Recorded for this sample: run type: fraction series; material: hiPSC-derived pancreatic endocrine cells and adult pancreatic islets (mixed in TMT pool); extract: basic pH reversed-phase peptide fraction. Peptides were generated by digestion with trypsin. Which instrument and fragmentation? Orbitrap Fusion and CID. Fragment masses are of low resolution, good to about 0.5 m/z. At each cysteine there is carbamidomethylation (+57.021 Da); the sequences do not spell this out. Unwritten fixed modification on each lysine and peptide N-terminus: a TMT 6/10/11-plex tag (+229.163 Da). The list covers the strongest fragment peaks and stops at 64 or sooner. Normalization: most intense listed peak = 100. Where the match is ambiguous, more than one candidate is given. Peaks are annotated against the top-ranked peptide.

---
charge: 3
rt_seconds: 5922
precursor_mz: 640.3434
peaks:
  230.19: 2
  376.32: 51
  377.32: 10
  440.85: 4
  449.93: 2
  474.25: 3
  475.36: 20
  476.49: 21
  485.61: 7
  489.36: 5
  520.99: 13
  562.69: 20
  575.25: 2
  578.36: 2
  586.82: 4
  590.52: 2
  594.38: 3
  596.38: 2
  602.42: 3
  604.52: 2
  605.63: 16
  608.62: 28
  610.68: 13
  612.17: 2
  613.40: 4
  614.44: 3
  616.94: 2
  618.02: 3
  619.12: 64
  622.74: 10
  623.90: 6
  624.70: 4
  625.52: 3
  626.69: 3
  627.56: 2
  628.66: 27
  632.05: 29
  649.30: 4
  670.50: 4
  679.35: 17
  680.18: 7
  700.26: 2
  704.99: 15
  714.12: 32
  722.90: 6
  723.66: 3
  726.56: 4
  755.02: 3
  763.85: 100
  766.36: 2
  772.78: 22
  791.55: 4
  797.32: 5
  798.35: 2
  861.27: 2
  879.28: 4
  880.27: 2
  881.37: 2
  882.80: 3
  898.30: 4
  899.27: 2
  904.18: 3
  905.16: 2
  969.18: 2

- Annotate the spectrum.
  376.32 y1, 475.36 y2, 562.69 y3, 649.30 y4, 613.40 b3, 520.99 b8++, 679.35 b11++, 722.90 b12++, 772.78 b13++, 714.12 b12-H2O++, 377.32 y1 iso1

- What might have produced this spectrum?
  GYYLATAADDSSVK [0.99]

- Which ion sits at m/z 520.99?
  m/z 520.99 represents b8++, namely the first 8 residues (GYYLATAA), charge 2+.

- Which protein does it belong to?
  Pre-mRNA-processing factor 19 (PRPF19, Q9UMS4), residues 404 to 417.

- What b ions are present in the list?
  b3, b8, b11, b12 and b13.